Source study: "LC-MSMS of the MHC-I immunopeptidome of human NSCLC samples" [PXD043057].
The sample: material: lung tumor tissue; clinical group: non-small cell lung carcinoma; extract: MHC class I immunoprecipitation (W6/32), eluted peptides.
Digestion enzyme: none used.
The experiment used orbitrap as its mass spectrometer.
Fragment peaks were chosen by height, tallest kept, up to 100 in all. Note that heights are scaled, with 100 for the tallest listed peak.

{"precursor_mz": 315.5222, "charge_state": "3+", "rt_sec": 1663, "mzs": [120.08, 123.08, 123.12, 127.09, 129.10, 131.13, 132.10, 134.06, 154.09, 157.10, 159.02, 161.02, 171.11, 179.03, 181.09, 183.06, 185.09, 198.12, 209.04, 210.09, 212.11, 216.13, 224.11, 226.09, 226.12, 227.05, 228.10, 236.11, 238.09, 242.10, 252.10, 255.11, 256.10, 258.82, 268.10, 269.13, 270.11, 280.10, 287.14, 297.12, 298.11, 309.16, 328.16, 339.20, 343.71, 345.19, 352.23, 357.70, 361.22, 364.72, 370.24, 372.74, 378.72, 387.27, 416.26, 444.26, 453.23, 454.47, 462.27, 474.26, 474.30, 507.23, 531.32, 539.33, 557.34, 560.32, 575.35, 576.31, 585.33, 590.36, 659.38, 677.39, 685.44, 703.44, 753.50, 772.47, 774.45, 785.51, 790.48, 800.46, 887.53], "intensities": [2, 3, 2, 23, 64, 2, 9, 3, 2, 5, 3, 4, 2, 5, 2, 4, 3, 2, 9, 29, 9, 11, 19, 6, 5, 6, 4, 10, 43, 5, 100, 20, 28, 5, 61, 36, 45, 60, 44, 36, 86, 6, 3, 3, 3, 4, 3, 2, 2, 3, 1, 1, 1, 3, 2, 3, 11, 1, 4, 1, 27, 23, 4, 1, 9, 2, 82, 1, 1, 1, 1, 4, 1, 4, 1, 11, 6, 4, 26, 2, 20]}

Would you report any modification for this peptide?
Negative.

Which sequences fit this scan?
{"GPSKTSRVL": "99%"}

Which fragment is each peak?
m/z 575.35: y5
m/z 474.30: y4
m/z 790.48: y7
m/z 127.09: a2
m/z 887.53: y8
m/z 772.47: y7-H2O
m/z 557.34: y5-H2O
m/z 132.10: y1
m/z 703.44: y6
m/z 345.19: TSR internal
m/z 352.23: y6++
m/z 387.27: y3
m/z 343.71: y6-NH3++
m/z 444.26: TSRV internal
m/z 357.70: b7++
m/z 370.24: y3-NH3
m/z 685.44: y6-H2O

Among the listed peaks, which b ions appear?
b7.